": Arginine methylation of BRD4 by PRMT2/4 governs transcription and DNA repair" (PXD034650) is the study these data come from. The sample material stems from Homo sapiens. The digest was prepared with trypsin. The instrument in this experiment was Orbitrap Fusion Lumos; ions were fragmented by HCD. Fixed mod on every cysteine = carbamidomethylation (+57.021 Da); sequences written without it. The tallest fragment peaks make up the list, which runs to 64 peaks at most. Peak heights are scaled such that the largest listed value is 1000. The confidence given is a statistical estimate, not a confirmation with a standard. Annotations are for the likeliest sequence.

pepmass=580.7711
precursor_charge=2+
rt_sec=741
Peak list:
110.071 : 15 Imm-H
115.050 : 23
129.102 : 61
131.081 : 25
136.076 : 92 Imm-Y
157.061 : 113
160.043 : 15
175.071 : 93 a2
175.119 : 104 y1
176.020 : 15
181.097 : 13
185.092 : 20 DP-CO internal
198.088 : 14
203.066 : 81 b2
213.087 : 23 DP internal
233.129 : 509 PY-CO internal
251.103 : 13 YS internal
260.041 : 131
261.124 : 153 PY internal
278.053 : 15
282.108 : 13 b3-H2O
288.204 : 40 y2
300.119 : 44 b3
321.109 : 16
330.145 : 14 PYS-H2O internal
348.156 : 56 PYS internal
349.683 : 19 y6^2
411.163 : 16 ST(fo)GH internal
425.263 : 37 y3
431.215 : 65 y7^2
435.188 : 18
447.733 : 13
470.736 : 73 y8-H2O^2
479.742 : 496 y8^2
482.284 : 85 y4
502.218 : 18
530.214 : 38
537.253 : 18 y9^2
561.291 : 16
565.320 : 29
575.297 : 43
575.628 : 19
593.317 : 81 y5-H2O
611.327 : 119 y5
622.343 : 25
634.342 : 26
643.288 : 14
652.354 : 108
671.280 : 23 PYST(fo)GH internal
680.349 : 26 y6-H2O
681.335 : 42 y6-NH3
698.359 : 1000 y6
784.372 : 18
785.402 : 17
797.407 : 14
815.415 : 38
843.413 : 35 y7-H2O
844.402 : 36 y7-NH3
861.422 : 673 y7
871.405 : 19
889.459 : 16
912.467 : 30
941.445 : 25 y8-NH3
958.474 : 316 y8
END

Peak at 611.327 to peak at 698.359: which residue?
Observed difference: 87.032. Matching residue: serine (S). Residue mass: 87.032.

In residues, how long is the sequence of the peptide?
Peptide length = 10 residues.

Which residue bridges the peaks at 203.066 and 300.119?
The spacing comes out at 97.053. That corresponds to proline (P), residue mass 97.053.

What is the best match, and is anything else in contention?
SDPYST(fo)GHLR
Assignment confidence: good
Other possibilities: none found

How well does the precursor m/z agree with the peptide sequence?
The theoretical m/z is 580.7702, which gives an error of +1.6 ppm.